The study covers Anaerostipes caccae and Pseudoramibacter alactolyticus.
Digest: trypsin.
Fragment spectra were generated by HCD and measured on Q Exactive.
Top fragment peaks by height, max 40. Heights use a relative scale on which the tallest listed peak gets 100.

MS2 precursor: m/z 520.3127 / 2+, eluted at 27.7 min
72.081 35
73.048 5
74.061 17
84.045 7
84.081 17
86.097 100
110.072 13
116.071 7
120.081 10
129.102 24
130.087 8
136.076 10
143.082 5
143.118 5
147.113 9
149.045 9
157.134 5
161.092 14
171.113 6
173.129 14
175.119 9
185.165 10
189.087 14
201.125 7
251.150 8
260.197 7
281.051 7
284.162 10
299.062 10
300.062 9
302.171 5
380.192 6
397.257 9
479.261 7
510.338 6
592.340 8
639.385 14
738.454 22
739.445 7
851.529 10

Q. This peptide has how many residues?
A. The peptide is 9 residues long.

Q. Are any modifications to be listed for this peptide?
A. Nope.

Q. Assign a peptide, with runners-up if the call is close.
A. TSIVEIHLK (99%)

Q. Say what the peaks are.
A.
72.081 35 immonium V
73.048 5 ?
74.061 17 a1
84.045 7 immonium E-18
84.081 17 immonium K-17
86.097 100 immonium L/I
110.072 13 immonium H
116.071 7 ?
120.081 10 ?
129.102 24 y1-18
130.087 8 y1-17
136.076 10 ?
143.082 5 ?
143.118 5 ?
147.113 9 y1
149.045 9 ?
157.134 5 ?
161.092 14 a2
171.113 6 ?
173.129 14 int(SI-28)
175.119 9 ?
185.165 10 ?
189.087 14 b2
201.125 7 int(SI)
251.150 8 int(IH)
260.197 7 y2
281.051 7 ?
284.162 10 b3-18
299.062 10 ?
300.062 9 ?
302.171 5 b3
380.192 6 int(EIH)
397.257 9 y3
479.261 7 int(VEIH)
510.338 6 y4
592.340 8 ?
639.385 14 y5
738.454 22 y6
739.445 7 ?
851.529 10 y7